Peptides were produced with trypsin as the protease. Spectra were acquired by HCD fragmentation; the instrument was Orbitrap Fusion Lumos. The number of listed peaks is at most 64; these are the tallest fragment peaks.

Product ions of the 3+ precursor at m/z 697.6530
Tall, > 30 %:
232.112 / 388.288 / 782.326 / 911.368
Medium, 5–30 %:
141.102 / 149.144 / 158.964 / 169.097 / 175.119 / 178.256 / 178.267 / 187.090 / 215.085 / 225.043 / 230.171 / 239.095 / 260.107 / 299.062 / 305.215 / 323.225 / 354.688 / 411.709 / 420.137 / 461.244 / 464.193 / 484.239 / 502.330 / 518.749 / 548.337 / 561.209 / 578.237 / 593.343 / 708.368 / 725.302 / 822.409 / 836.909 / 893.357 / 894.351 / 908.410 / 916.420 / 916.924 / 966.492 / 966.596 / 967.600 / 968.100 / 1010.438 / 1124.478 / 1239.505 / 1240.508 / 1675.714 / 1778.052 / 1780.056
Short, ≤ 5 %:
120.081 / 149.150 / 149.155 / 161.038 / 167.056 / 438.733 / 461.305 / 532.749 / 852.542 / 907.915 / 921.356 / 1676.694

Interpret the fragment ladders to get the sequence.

For precursor m/z 697.6530 and charge 3+: neutral mass 2089.937 Da.

Reading from the C-terminal end, the y series starts at water plus a proton (19.018):
y1 175.119: +156.101 = R
y3 464.193: +289.074 = a mass that would fit C(+57.02) + E
y4 578.237: +114.044 = N
y5 725.302: +147.065 = F
y6 782.326: +57.024 = G
y7 911.368: +129.042 = E
y8 1010.438: +99.070 = V
y9 1124.478: +114.040 = N
y10 1239.505: +115.027 = D
Beyond the last y ion, up to the whole peptide (MH+): 851.44 = residues left unassigned

The b-ion series, read from the N-terminus, with a start of 1.007 (one proton):
b2 260.107: +259.100 = a mass that would fit C(+57.02) + V, or M + Q
b3 420.137: +160.030 = C(+57.02)

Joining the ladders at b 420.137 and y 1239.505: 432.31 = K(+304.21)

Combined: [259.100 Da]C(cam)K(tmtpro)DNVEGFN[289.074 Da]R. These steps give only the mass of each gap.

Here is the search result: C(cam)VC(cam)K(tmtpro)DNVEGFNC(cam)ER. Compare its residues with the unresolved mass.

C(cam)V accounts for the 259.100 gap (calc. 259.099).
C(cam)E accounts for the 289.074 gap (calc. 289.073).
Total: 2089.930 Da calculated, 2089.937 Da from the precursor.

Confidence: 99%
Fragment assignments:
- a2+, 232.112
- y7+, 911.368
- y6+, 782.326
- int. C(cam)K(tmtpro)D, 708.368
- b2+, 260.107
- intact tag, 305.215
- y8+, 1010.438
- y1+, 175.119
- int. C(cam)K(tmtpro), 593.343
- y4+, 578.237
- y9+, 1124.478
- y10+ M+1, 1240.508
- int. C(cam)K(tmtpro)DN, 822.409
- y10+, 1239.505
- b5++, 484.239
- int. K(tmtpro)D, 548.337
- y7-NH3+, 894.351
- y12++, 916.420
- y7-H2O+, 893.357
- y5+, 725.302
- b3+, 420.137
- y12-NH3++ M+1, 908.410
- y4-NH3+, 561.209
- y3+, 464.193
- imm F, 120.081
- b6-NH3++, 532.749
- y12-NH3++, 907.915